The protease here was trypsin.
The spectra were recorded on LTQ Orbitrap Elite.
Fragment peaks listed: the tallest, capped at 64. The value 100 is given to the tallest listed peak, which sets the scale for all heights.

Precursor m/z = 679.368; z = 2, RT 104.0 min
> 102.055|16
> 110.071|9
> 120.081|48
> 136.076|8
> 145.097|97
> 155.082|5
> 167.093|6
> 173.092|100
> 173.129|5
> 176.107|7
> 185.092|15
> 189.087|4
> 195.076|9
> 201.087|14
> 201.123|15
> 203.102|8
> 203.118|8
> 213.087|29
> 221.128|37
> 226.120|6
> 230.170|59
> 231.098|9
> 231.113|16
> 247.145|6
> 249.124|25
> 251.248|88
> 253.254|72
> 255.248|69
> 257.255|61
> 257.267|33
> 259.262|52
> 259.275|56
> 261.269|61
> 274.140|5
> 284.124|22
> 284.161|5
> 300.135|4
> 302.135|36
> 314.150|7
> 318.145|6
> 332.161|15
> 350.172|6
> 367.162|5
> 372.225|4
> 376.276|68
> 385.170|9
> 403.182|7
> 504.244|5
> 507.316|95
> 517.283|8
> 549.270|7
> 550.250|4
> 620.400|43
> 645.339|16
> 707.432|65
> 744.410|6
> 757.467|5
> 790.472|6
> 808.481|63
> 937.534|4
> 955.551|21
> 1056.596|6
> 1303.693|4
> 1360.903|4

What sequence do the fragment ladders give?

Precursor (2+) at m/z 679.368: neutral mass 1356.721 Da.

y ions, from the C-terminus, starting at water plus a proton (19.018):
y1 376.276: +357.258 = K(+229.16)
y2 507.316: +131.040 = M
y3 620.400: +113.084 = L/I
y4 707.432: +87.032 = S
y5 808.481: +101.049 = T
y6 955.551: +147.070 = F
y7 1056.596: +101.045 = T
From the final y ion to the whole peptide (MH+): 301.13 = a gap of unknown composition

b ions, from the N-terminus, starting at a proton (1.007):
b2 173.092: +172.085 = a gap consistent with A + T
b3 302.135: +129.043 = E
b4 403.182: +101.047 = T
b5 550.250: +147.068 = F

From these steps alone: <gap 172.085>ETFTSLMK(+229.16). L stands for leucine or isoleucine, which have the same mass.

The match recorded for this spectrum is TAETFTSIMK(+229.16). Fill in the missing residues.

172.085 = TA (calculated 172.085)
The whole peptide comes to 1356.716 Da, against 1356.721 measured.

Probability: 99%
Interpreted peaks:
102.055  immonium E
120.081  immonium F
145.097  a2
155.082  b2-H2O
173.092  b2
173.129  int. SI-CO
189.087  int. TS
201.087  int. AE
201.123  int. SI
203.102  int. ET-CO
213.087  int. ET-H2O
221.128  int. TF-CO
230.170  whole tag
231.098  int. ET
231.113  int. TF-H2O
249.124  int. TF
274.140  a3
284.124  b3-H2O
302.135  b3
314.150  int. SIM-H2O
332.161  int. SIM
350.172  int. TFT
376.276  y1
385.170  b4-H2O
403.182  b4
507.316  y2
550.250  b5
620.400  y3
707.432  y4
790.472  y5-H2O
808.481  y5
937.534  y6-H2O
955.551  y6
1056.596  y7